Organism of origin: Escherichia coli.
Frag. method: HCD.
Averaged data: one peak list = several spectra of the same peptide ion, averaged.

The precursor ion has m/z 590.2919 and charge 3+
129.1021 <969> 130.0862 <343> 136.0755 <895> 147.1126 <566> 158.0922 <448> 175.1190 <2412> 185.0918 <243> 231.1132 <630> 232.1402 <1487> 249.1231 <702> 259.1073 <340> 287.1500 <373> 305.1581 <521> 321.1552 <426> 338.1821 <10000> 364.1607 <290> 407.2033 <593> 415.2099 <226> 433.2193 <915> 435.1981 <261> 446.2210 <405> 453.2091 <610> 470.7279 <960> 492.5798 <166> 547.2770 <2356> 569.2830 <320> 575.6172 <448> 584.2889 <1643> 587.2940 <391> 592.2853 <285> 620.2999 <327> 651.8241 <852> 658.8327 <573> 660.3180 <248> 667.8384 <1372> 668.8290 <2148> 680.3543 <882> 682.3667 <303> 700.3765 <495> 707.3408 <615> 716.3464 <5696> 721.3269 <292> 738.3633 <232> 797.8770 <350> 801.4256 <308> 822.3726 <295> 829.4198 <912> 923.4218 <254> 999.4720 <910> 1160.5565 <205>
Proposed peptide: EFRPGIETTERN[Deamidated]YR
Assignment confidence: 99%
Modifications: deamidation on N12
Matched intensity: 78%
Cleavages seen: 10 of 13
Source protein: Glycerol kinase (glpK, P0A6F3)
Protein's organism: Escherichia coli
Order not shown by the fragments: F2-R3, T8-E10
Peak labels:
y2+: 338.1821
b12++: 716.3464
y1+: 175.1190
y13+++: 547.2770
y11++: 668.8290
parent-H2O+++: 584.2889
y7++: 470.7279
b3+: 433.2193
b7+: 829.4198
imm. Y: 136.0755
a2+: 249.1231
b12-H2O++: 707.3408
y3+: 453.2091
b11++: 658.8327
y4++: 305.1581
b6+: 700.3765
y1-NH3+: 158.0922
y2-NH3+: 321.1552
y11+++: 446.2210
b5+: 587.2940
b13++: 797.8770
b2-H2O+: 259.1073
y10++: 620.2999
b5-H2O+: 569.2830
a7+: 801.4256
b6-H2O+: 682.3667
y6-NH3+: 822.3726
y5-NH3+: 721.3269
y4-NH3+: 592.2853
y3-H2O+: 435.1981
y7-NH3+: 923.4218
y11-NH3++: 660.3180
b7++: 415.2099
b10+: 1160.5565